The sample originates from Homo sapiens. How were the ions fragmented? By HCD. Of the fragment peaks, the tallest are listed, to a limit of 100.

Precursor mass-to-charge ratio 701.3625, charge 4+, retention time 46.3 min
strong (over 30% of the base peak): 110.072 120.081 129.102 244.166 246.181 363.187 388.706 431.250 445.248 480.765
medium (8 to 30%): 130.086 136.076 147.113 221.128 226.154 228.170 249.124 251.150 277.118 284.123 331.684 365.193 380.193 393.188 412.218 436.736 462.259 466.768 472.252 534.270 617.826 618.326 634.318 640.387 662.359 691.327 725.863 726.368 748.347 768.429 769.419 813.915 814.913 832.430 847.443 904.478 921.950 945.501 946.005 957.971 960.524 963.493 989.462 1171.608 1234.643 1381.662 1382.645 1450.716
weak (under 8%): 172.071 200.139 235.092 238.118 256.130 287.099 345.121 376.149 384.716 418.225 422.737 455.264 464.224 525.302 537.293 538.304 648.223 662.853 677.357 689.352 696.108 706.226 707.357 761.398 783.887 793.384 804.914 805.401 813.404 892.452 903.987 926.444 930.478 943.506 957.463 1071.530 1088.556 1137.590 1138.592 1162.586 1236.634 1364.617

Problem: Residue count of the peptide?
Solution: The peptide is 26 residues long.

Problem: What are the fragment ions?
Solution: immonium H at 110.072, immonium F at 120.081, b2 at 226.154, y2 at 235.092, internal-PGT-H2O at 238.118, internal-PGT at 256.130, internal-PAD at 284.123, internal-NGD at 287.099, b6^2 at 331.684, y3 at 363.187, internal-LHN at 365.193, b7-NH3^2 at 380.193, b7^2 at 388.706, internal-PGTH at 393.188, b4 at 412.218, b8-NH3^2 at 436.736, b8^2 at 445.248, internal-PPFL at 455.264, y4 at 462.259, b9-NH3^2 at 472.252, b9^2 at 480.765, b5 at 525.302, internal-PADLH at 534.270, b6 at 662.359, y13^2 at 725.863, y13^2+i at 726.368, y7 at 748.347, b16^2 at 847.443, b17^2 at 903.987, y17^2 at 921.950, b9-NH3 at 943.506, b18-H2O^2 at 945.501, b18-H2O^2+i at 946.005, y18^2 at 957.463, b9 at 960.524, b22-NH3^2 at 1162.586, y13 at 1450.716

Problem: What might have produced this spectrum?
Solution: KPADLHNLAPGTHPPFLTFNGDVKTD (very high)

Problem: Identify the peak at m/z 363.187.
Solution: m/z: 363.187 | Ion: y3 | Description: the last 3 residues (KTD), charge 1+

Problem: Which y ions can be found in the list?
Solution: y2, y3, y4, y7, y13, y17 and y18.